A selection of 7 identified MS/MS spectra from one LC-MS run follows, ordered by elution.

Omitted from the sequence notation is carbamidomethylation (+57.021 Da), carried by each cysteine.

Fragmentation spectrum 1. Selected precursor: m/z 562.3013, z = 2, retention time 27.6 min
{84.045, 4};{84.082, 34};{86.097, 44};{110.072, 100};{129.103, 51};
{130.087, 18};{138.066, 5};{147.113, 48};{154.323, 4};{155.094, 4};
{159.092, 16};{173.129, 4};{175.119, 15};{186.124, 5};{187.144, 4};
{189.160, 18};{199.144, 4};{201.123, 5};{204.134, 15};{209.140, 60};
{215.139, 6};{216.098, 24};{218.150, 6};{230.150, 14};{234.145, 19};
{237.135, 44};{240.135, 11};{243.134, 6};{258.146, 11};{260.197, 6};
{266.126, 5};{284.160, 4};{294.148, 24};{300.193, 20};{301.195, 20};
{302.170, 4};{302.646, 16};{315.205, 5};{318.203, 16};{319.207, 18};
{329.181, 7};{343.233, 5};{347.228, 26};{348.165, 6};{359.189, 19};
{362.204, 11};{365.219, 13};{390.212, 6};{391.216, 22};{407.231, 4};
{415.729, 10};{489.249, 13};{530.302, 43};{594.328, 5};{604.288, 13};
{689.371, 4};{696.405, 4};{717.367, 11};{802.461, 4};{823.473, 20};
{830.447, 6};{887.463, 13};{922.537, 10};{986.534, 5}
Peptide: HVETHLLM[+15.9949]K - 99%
Peak annotations: Imm-E-H2O = 84.045, Imm-K-NH3 = 84.082, Imm-L/I = 86.097, Imm-H = 110.072, y1-H2O = 129.103, y1-NH3 = 130.087, y1 = 147.113, a2 = 209.140, y2-CH4SO = 230.150, b2 = 237.135, y2 = 294.148, b5²⁺ = 302.646, y3-CH4SO = 343.233, b3-H2O = 348.165, b6²⁺ = 359.189, y3-NH3 = 390.212, y3 = 407.231, b7²⁺ = 415.729, b8²⁺ = 489.249, p-CH4SO²⁺ = 530.302, b5 = 604.288, a6 = 689.371, b6 = 717.367, a7 = 802.461, y7-CH4SO = 823.473, b7 = 830.447, y7 = 887.463, y8-CH4SO = 922.537, y8 = 986.534

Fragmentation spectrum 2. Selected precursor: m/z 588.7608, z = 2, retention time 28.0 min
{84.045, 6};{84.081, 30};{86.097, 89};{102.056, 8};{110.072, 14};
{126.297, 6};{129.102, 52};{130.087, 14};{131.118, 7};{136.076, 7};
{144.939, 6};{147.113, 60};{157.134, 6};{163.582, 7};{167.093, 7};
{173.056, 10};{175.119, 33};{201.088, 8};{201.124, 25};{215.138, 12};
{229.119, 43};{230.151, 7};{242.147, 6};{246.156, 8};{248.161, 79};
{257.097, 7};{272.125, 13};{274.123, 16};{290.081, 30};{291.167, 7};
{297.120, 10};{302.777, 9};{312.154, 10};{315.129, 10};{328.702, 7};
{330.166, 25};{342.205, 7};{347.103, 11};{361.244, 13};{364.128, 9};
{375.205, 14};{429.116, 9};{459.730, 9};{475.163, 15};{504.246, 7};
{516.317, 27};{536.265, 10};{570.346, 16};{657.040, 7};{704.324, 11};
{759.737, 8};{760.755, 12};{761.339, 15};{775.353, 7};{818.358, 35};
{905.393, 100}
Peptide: DGVSGGAEEEAR - 99%
Peak annotations: Imm-E-H2O = 84.045, Imm-E = 102.056, b2 = 173.056, y1 = 175.119, y2 = 246.156, b3 = 272.125, internal GGAE = 315.129, y3 = 375.205, y4 = 504.246, y6 = 704.324, y7 = 761.339, y8 = 818.358, y9 = 905.393

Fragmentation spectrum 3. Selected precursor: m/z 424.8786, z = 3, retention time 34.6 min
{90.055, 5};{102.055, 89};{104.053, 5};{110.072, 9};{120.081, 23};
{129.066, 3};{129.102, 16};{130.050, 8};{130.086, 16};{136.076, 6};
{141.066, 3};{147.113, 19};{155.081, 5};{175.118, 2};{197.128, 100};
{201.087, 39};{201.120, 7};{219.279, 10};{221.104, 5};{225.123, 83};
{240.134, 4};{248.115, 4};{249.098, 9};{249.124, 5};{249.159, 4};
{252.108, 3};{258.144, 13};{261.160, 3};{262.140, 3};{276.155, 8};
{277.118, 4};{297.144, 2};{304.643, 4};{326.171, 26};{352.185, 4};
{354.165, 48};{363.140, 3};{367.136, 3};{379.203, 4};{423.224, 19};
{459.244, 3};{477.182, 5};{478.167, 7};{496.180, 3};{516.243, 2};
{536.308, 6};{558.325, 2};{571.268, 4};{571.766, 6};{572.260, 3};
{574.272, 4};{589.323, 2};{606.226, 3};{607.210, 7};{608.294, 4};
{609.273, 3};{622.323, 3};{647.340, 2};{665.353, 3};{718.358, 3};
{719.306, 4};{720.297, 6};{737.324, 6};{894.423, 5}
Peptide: IQHNDEIFEK - 99%
Peak annotations: Imm-E = 102.055, Imm-H = 110.072, Imm-F = 120.081, y1-H2O = 129.102, y1-NH3 = 130.086, y1 = 147.113, b2-NH3 = 225.123, y2-H2O = 258.144, y2 = 276.155, b5²⁺ = 304.643, internal HND = 367.136, y3 = 423.224, internal HNDE = 496.180, y8²⁺ = 516.243, y4 = 536.308, y9-H2O²⁺ = 571.268, y5-H2O = 647.340, y5 = 665.353, b6-H2O = 719.306, b6-NH3 = 720.297, b6 = 737.324, y7 = 894.423

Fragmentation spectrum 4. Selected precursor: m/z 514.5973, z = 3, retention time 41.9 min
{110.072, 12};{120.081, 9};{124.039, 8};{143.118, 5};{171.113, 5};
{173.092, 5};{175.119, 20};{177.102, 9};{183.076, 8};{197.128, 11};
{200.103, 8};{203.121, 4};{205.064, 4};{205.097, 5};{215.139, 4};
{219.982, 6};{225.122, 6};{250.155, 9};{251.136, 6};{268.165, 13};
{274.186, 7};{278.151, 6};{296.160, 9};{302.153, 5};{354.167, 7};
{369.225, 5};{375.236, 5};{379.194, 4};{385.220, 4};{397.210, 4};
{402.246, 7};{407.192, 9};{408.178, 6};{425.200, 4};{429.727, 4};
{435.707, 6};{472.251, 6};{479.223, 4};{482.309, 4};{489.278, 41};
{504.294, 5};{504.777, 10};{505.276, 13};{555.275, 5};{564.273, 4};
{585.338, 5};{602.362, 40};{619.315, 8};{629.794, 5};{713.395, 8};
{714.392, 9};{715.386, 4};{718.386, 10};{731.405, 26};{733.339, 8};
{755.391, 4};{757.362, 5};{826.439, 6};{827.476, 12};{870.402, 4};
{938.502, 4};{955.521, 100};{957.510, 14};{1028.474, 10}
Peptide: IGIMVASHNEDTVR - 99%
Peak annotations: Imm-H = 110.072, a2 = 143.118, b2 = 171.113, y1 = 175.119, y2 = 274.186, y3 = 375.236, y7²⁺ = 435.707, y4-H2O = 472.251, y8²⁺ = 479.223, y10-H2O²⁺ = 555.275, y10²⁺ = 564.273, b6 = 585.338, y5 = 619.315, y11²⁺ = 629.794, y6 = 733.339, y7 = 870.402, y9 = 1028.474

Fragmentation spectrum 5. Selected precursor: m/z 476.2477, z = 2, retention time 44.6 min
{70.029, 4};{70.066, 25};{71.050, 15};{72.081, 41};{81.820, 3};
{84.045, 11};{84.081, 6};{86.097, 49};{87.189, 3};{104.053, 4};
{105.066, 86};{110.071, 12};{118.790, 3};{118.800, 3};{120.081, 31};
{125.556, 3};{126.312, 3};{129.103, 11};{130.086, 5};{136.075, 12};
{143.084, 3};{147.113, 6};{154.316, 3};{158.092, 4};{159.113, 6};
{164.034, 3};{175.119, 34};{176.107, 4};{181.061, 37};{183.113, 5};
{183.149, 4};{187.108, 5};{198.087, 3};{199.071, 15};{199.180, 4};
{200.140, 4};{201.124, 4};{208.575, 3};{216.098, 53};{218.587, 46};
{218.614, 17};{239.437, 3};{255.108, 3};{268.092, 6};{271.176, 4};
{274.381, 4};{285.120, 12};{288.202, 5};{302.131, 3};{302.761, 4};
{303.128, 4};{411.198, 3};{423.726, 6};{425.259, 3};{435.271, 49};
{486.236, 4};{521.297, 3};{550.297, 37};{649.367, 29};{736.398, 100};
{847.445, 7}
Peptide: SQSVDFLR - 99%
Peak annotations: Imm-V = 72.081, Imm-Q-NH3 = 84.045, Imm-L/I = 86.097, Imm-F = 120.081, y1-NH3 = 158.092, internal SV-CO = 159.113, y1 = 175.119, internal SV = 187.108, b2-H2O = 198.087, b2-NH3 = 199.071, b2 = 216.098, y2-NH3 = 271.176, b3-H2O = 285.120, y2 = 288.202, b3 = 303.128, y7-H2O²⁺ = 423.726, y3 = 435.271, y4 = 550.297, y5 = 649.367, y6 = 736.398

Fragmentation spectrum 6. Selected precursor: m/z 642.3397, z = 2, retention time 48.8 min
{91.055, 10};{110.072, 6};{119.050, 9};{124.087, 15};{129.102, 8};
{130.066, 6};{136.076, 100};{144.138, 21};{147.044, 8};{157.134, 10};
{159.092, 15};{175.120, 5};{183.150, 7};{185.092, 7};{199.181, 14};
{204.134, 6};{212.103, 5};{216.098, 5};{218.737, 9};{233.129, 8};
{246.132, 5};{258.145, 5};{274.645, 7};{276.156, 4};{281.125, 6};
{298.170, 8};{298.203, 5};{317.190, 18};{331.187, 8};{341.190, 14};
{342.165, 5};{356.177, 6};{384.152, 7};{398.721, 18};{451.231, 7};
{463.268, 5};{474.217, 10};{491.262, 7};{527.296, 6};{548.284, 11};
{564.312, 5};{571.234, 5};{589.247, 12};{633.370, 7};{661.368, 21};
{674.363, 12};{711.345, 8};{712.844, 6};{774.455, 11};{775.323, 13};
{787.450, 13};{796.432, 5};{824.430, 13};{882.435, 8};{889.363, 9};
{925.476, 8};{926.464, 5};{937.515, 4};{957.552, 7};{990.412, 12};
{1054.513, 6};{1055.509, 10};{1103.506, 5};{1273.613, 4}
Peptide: DPNGLLFSVHGK - 90%
Peak annotations: Imm-H = 110.072, y1-H2O = 129.102, a2 = 185.092, y2 = 204.134, y3 = 341.190, b4 = 384.152, y5 = 527.296, y6 = 674.363, y7 = 787.450, b9-H2O = 925.476, b9-NH3 = 926.464, y9 = 957.552

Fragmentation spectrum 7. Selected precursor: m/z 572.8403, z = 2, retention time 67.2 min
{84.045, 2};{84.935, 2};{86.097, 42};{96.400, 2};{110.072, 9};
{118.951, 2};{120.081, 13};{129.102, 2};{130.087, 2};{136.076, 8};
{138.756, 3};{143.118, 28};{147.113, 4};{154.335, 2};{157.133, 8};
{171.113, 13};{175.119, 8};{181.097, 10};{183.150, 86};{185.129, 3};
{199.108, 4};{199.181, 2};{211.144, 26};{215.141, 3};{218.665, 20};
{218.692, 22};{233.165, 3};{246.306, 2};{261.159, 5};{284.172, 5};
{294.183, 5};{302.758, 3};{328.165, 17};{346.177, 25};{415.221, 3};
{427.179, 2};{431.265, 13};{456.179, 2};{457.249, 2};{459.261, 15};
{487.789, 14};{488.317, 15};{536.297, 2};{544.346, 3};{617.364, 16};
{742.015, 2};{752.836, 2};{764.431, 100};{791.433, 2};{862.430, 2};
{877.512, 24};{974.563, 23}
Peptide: AVPIFESLIR - 99%
Peak annotations: Imm-E-H2O = 84.045, Imm-L/I = 86.097, Imm-F = 120.081, a2 = 143.118, b2 = 171.113, y1 = 175.119, internal PI-CO = 183.150, internal PI = 211.144, internal IF-CO = 233.165, internal IF = 261.159, y8²⁺ = 487.789, y4 = 488.317, y5 = 617.364, y6 = 764.431, y7 = 877.512, y8 = 974.563

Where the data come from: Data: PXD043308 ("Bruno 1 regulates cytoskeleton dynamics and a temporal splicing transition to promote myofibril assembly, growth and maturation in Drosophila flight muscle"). The sample was prepared from Drosophila melanogaster. Recorded for this sample: material: flight muscle. enzyme=trypsin. Spectra were acquired by HCD fragmentation; the instrument was Q Exactive HF.